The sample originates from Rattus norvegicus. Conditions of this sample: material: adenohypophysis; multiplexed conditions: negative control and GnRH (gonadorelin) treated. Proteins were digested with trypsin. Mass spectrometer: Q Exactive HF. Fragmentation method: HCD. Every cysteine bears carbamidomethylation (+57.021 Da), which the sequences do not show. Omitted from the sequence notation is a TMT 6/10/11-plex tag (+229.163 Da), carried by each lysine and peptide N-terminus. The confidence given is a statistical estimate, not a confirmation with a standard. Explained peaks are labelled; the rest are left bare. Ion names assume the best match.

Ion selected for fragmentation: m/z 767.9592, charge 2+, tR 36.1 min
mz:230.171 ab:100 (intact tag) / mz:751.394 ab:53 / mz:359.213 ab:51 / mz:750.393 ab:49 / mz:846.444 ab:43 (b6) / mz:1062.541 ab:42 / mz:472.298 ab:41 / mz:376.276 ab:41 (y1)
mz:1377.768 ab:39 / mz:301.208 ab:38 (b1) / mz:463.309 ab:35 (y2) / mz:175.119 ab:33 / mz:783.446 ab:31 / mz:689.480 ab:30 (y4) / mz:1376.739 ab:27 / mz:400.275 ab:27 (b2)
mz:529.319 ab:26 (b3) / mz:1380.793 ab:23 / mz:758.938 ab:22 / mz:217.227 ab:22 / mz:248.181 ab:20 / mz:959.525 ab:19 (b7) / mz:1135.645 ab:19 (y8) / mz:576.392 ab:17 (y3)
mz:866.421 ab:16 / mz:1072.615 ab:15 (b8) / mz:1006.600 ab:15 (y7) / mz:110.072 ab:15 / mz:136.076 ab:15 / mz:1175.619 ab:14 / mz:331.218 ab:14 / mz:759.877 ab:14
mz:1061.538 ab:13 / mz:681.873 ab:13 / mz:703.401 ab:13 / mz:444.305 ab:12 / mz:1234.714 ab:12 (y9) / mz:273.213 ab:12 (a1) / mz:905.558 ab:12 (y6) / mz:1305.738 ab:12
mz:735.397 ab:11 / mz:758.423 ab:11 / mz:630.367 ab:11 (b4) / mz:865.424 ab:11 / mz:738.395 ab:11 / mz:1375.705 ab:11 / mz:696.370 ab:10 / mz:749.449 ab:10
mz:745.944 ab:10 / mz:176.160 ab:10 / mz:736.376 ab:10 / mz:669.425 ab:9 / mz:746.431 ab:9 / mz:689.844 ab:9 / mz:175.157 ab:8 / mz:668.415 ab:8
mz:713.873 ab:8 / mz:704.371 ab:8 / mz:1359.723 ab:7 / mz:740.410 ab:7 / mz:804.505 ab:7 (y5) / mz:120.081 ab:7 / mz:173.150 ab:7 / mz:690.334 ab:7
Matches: {"AVETTDIISK": "99%"}
Modifications: only the fixed ones
Elemental formula: C62[13C]8H121N13[15N]2O22
Backbone bonds with an ion: 9 of 9
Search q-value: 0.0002
Protein match: Serine/threonine-protein phosphatase PGAM5, mitochondrial (Pgam5, Q562B5)
Protein positions: 152-161
Measured neutral mass: 1533.904 Da
Order not shown by the fragments: none